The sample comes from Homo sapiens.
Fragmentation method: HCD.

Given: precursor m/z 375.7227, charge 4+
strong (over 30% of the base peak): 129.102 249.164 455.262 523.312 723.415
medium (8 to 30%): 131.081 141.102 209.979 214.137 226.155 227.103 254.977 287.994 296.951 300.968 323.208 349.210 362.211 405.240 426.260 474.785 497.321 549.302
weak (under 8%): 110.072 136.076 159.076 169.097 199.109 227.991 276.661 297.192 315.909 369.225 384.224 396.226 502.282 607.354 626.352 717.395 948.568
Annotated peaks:
mz,ion
497.321,y4
249.164,y4(2+)
723.415,y6
362.211,y6(2+)
426.260,y7(2+)
948.568,y8
474.785,y8(2+)
523.312,y9(2+)
349.210,y9(3+)
607.354,y11(2+)
405.240,y11(3+)
159.076,b2
384.224,b4
455.262,b5
276.661,b6(2+)
502.282,b10(2+)
129.102,y1-H2O
226.155,y2-H2O
131.081,a2
141.102,internal-PA-CO
169.097,internal-PA
199.109,internal-PE-CO
227.103,internal-PE
297.192,internal-AKP
323.208,internal-PPK
549.302,internal-PPKPE
Peptide call: SAKPAPPKPEPRPK, secure
Theoretical neutral mass: 1498.8620 Da
Explained intensity: 80%
Backbone bonds with an ion: 8 of 13
Protein: High mobility group nucleosome-binding domain-containing protein 4 (HMGN4, O00479)
Location: 29-42
Precursor neutral mass: 1498.862 Da